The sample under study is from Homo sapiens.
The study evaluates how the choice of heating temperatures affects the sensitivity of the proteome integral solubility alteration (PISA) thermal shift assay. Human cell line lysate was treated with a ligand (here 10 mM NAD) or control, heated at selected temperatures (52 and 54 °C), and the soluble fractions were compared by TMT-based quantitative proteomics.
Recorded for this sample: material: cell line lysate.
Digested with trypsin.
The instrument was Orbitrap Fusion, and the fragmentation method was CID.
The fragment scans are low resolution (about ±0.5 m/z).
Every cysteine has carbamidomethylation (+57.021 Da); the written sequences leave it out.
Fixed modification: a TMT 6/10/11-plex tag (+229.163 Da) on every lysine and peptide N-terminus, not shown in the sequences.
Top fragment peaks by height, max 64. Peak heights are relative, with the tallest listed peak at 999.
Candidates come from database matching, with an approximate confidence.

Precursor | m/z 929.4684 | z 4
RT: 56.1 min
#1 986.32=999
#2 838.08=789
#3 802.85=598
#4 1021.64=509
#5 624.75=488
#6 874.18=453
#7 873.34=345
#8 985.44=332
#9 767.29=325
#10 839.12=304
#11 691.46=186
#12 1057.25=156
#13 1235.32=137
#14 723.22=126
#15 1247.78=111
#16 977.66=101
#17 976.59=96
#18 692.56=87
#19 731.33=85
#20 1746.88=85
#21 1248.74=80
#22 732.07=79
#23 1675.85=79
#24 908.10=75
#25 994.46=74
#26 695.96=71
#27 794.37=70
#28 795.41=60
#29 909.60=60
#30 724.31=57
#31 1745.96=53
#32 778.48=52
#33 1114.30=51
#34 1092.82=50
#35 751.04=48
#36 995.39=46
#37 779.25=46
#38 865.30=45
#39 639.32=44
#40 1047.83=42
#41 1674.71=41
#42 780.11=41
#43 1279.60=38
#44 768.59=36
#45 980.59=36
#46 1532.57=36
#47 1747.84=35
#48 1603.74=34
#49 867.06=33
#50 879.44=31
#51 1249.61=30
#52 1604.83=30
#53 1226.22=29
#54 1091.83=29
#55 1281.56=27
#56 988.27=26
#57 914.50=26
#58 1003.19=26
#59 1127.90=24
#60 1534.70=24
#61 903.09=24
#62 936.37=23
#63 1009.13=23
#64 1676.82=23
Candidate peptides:
* AASGEDSTEEALAAAAAPWEGGPVPGVDTSPFAK [90%]
Precursor error: -0.6 ppm
Share of listed intensity explained: 37%
Backbone bonds with an ion: 10 of 33
Protein match: WASH complex subunit 2C (WASHC2C, Q9Y4E1)
Protein positions: 1085-1118
Organism: Homo sapiens
Observed mass: 3713.844 Da
Residues whose order the peaks leave open: A1-A13, P18-G21, G22-V24, P25-V27, P31-K34
Labelled peaks:
#1 986.32=999 "?"
#2 838.08=789 "b16^2"
#3 802.85=598 "?"
#4 1021.64=509 "?"
#5 624.75=488 "y10^2"
#6 874.18=453 "?"
#7 873.34=345 "b17^2"
#8 985.44=332 "y17^2"
#9 767.29=325 "?"
#10 839.12=304 "?"
#11 691.46=186 "y4"
#12 1057.25=156 "?"
#13 1235.32=137 "?"
#14 723.22=126 "?"
#15 1247.78=111 "y10"
#16 977.66=101 "?"
#17 976.59=96 "y7-18 or y17-18^2"
#18 692.56=87 "y4 isotope"
#19 731.33=85 "b13^2"
#20 1746.88=85 "?"
#21 1248.74=80 "y10 isotope"
#22 732.07=79 "?"
#23 1675.85=79 "?"
#24 908.10=75 "?"
#25 994.46=74 "y7"
#26 695.96=71 "?"
#27 794.37=70 "?"
#28 795.41=60 "?"
#29 909.60=60 "?"
#30 724.31=57 "?"
#31 1745.96=53 "b17"
#32 778.48=52 "y5"
#33 1114.30=51 "?"
#34 1092.82=50 "?"
#35 751.04=48 "y13^2"
#36 995.39=46 "y7 isotope"
#37 779.25=46 "?"
#38 865.30=45 "?"
#39 639.32=44 "?"
#40 1047.83=42 "?"
#41 1674.71=41 "b16"
#42 780.11=41 "?"
#43 1279.60=38 "?"
#44 768.59=36 "?"
#45 980.59=36 "?"
#46 1532.57=36 "?"
#47 1747.84=35 "?"
#48 1603.74=34 "b15"
#49 867.06=33 "?"
#50 879.44=31 "y6"
#51 1249.61=30 "?"
#52 1604.83=30 "b15 isotope"
#53 1226.22=29 "?"
#54 1091.83=29 "?"
#55 1281.56=27 "?"
#56 988.27=26 "?"
#57 914.50=26 "?"
#58 1003.19=26 "?"
#59 1127.90=24 "?"
#60 1534.70=24 "?"
#61 903.09=24 "?"
#62 936.37=23 "?"
#63 1009.13=23 "?"
#64 1676.82=23 "?"